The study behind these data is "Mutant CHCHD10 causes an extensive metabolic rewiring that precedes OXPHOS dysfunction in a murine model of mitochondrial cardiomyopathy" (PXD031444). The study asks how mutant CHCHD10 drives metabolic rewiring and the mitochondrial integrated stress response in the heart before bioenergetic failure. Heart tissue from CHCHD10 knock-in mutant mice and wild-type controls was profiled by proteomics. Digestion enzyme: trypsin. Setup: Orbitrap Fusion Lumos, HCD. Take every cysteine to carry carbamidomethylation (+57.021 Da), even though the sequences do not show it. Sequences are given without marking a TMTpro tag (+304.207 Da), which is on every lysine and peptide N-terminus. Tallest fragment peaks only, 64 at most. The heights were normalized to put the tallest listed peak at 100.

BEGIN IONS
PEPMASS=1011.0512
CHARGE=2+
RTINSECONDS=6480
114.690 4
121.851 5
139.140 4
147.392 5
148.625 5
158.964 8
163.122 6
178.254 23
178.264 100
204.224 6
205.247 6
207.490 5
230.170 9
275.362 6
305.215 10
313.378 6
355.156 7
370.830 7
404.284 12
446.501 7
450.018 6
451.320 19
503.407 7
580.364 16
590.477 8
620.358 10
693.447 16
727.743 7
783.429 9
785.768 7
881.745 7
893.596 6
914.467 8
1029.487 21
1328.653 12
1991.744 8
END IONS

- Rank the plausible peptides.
  VSEYMDWILEK
Assignment confidence: secure, 99%

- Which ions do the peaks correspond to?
  b6 1029.487 | y1 451.320 | y2 580.364 | y3 693.447 | b8 1328.653 | b1 404.284 | intact tag 305.215 | b3 620.358 | b4 783.429 | b5 914.467

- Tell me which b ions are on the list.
  b1, b3, b4, b5, b6 and b8.

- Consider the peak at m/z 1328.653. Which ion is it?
  m/z 1328.653 = b8; the first 8 residues (VSEYMDWI), charge 1+.

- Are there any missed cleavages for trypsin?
  Missed cleavages: none.